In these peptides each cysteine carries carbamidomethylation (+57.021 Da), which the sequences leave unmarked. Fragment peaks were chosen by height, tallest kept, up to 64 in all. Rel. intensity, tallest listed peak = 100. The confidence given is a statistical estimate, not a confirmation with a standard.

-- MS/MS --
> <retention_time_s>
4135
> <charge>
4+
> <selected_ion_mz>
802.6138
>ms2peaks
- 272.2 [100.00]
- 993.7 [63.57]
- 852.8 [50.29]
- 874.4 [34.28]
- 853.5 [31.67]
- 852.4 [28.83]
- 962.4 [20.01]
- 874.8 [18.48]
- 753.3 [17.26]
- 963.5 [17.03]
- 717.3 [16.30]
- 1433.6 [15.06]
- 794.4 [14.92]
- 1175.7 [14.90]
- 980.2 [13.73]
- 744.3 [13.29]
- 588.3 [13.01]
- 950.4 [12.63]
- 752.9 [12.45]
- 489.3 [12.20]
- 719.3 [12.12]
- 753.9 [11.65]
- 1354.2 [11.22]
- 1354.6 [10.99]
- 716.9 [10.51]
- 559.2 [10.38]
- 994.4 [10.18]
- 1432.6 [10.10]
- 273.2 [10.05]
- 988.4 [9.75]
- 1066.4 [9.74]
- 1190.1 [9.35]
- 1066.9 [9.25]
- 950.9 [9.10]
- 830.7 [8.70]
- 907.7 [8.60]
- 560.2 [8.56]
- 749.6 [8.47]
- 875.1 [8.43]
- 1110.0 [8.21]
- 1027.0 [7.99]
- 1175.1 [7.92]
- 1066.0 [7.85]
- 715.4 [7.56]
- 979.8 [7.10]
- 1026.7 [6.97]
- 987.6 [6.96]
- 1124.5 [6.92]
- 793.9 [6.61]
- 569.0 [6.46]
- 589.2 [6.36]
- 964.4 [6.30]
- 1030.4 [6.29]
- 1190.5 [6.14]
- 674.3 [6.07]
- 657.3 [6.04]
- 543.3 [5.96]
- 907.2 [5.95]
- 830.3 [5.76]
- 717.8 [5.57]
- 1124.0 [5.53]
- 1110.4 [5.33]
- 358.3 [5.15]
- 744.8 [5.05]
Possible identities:
1. MVEEVMSRPETSQPDDQVYRPSMAGDPR 90%
Modified residues: none
Elemental formula: C132H211N39O48S3
Precursor error: -5.3 ppm
Matched intensity: 41%
Backbone bonds with an ion: 11 of 27
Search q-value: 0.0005
Protein: PDZ domain-containing protein (AB1Y20_008294, A0AB34ITX8)
Species: Prymnesium parvum
Residues whose order the peaks leave open: M1-E3, S7-R8, T11-Q13, P14-V18, Y19-R20, P21-D26, P27-R28
Fragment matches:
- y2, 272.2
- y8, 830.3
- y15++, 852.8
- y18+++, 674.3
- y19+++, 717.3
- y20+++, 749.6
- y22+++, 830.7
- y23+++, 874.4
- y25+++, 950.4
- b4, 489.3
- b5, 588.3
- b6, 719.3
- b8, 962.4
- b13++, 753.3
- b18++, 1030.4
- y7-H2O, 715.4
- y17-H2O++, 950.9
- y19-H2O++, 1066.0
- b5 M+1, 589.2

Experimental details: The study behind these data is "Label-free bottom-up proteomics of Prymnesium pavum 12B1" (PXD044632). Organism(s): Prymnesium parvum. Sample conditions: strain: 12B1; material: lyophilized cell pellet; extract: tryptic peptides (urea/SDS lysate). Proteins were digested with trypsin. The peptide ions were fragmented by CID; the mass spectrometer was Orbitrap Fusion. Fragments were measured at unit resolution, so match them within 0.5 m/z.